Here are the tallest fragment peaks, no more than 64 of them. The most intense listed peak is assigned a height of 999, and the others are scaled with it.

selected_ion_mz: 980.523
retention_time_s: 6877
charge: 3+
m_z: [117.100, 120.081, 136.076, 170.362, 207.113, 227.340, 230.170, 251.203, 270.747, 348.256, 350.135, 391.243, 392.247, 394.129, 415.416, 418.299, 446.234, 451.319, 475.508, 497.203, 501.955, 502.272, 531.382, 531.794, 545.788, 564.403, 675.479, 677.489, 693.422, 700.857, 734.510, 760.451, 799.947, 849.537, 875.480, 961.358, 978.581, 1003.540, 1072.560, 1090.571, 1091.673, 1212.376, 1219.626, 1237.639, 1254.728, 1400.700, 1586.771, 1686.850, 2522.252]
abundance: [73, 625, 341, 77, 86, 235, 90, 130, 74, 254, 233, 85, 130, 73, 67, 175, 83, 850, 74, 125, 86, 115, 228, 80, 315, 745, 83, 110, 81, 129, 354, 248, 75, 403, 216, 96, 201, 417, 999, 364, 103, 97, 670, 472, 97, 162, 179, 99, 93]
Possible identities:
#1 [+304.2071]-IINDDQSFYADVYLEDGLIK[+304.2071] (0.99)
Modified residues: a TMTpro tag on the N-terminus and a TMTpro tag on K20
Formula: C122[13C]14H209N25[15N]4O42
Calculated monoisotopic mass: 2938.5461 Da
Share of listed intensity explained: 75%
Protein's organism: Rattus norvegicus
Measured neutral mass: 2938.547 Da
Order taken from the database: N3-D4, A10-D11
Annotated peaks: 120.081 is immonium F | 136.076 is immonium Y | 350.135 is internal-YAD | 418.299 is b1 | 451.319 is y1 | 497.203 is internal-FYAD | 531.382 is b2 | 564.403 is y2 | 677.489 is y3 | 734.510 is y4 | 760.451 is b4 | 849.537 is y5 | 875.480 is b5 | 978.581 is y6 | 1003.540 is b6 | 1072.560 is b7-H2O | 1090.571 is b7 | 1091.673 is y7 | 1219.626 is b8-H2O | 1237.639 is b8 | 1254.728 is y8 | 1400.700 is b9 | 1586.771 is b11 | 2522.252 is y19

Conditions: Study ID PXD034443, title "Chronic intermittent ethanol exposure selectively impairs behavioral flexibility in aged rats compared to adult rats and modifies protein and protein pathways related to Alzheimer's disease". The sample material stems from Rattus norvegicus. Recorded for this sample: material: hippocampus; time: young adult (8 weeks old at start); tmt mix: ethanol gavage and water gavage rats; fraction: 21. The sample was digested using trypsin. Instrument of acquisition: Q Exactive HF.